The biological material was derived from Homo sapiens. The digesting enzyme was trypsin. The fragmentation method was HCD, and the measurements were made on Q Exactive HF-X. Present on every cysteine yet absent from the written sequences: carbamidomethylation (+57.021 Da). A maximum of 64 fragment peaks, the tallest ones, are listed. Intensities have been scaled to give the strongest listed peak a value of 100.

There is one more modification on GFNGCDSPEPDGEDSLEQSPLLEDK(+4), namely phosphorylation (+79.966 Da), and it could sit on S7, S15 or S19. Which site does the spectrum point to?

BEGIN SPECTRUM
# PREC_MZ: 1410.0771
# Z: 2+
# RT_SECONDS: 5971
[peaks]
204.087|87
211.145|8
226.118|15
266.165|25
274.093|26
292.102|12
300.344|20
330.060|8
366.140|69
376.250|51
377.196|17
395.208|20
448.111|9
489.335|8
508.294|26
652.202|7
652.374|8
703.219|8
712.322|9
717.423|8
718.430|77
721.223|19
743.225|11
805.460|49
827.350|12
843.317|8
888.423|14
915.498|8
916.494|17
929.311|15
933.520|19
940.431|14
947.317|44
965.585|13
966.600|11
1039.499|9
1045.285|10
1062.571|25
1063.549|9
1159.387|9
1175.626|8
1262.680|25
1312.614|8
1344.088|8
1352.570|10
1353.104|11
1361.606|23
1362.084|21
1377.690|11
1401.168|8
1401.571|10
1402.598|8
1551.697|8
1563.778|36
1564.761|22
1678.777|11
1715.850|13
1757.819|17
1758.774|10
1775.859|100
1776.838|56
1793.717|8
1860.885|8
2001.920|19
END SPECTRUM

Fits S7, not S15: y11 at 1262.680, y14 at 1563.778 and y16 at 1775.859. On the basis of y7 at 805.460, y14 at 1563.778 and y16 at 1775.859, the site that fits is S7, not S19. The modification sits at S7, so the peptide is GFNGCDS(ph)PEPDGEDSLEQSPLLEDK(+4).

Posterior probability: 0.99
Matched peaks: 211.145 int. PL, 266.165 y2, 377.196 y3-H2O, 395.208 y3, 508.294 y4, 718.430 y6, 805.460 y7, 888.423 y16 2+, 915.498 y8-H2O, 916.494 y8-NH3, 933.520 y8, 1062.571 y9, 1175.626 y10, 1262.680 y11, 1377.690 y12, 1401.571 parent-NH3 2+, 1563.778 y14, 1678.777 y15, 1757.819 y16-H2O, 1775.859 y16, 2001.920 y18